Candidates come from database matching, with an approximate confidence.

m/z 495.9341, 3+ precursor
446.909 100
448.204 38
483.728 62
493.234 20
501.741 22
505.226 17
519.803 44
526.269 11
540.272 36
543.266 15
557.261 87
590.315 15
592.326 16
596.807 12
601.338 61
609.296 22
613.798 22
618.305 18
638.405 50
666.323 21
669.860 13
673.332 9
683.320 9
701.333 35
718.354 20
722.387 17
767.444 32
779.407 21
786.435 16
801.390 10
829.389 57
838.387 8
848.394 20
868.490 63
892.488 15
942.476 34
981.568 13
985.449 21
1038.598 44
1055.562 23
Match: FHYGLTEHQLLK [high]
Modifications: none
Chemical formula: C70H104N18O18
Mass error: +1.9 ppm
Intensity explained: 61%
Backbone bonds with an ion: 10 of 11
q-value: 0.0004
Protein match: Small ribosomal subunit protein uS4c (rps4, P56799)
Taxon: Arabidopsis thaliana
Stretches of unproven order: L11-K12
Peak identities: 446.909 is y11+++; 448.204 is b3+; 493.234 is b8++; 505.226 is b4+; 519.803 is y9++; 557.261 is b9++; 592.326 is y10-H2O++; 601.338 is y10++; 613.798 is b10++; 618.305 is b5+; 638.405 is y5+; 669.860 is y11++; 701.333 is b6-H2O+; 767.444 is y6+; 848.394 is b7+; 868.490 is y7+; 981.568 is y8+; 985.449 is b8+; 1038.598 is y9+

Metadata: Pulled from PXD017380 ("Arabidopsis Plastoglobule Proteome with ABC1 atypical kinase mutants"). The sample originates from Arabidopsis thaliana. Sample conditions: strain: Col-0; time: 2.5 weeks growth; medium: soil, 16 hour photoperiod. Peptides were generated by digestion with trypsin. Instrument for these spectra: Q Exactive.